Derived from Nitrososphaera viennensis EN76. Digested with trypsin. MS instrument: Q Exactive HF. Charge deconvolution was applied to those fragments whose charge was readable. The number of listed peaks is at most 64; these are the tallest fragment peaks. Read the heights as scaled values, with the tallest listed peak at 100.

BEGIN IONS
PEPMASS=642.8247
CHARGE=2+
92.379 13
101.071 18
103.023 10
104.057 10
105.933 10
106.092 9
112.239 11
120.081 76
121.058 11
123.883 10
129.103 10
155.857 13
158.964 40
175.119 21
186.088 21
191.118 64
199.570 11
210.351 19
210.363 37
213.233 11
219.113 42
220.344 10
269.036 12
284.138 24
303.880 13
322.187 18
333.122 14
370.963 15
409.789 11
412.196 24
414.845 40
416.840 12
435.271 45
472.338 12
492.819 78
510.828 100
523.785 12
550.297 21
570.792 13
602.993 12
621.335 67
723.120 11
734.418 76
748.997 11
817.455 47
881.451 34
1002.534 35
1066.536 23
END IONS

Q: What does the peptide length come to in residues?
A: The peptide has 11 residues.

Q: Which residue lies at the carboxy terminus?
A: Arginine [R].

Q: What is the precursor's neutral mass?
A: Using (m/z − 1.00728) × 2, the mass is 1283.635 Da.

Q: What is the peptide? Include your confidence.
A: FAGQM(ox)LADLFR, firm, 99%

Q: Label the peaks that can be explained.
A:
  175.119 y1
  322.187 y2
  435.271 y3
  550.297 y4
  621.335 y5
  734.418 y6
  881.451 y7
  1066.536 y9
  219.113 b2
  817.455 y7-CH4SO
  1002.534 y9-CH4SO
  191.118 a2
  333.122 int. GQM(ox)
  101.071 Imm-Q
  120.081 Imm-F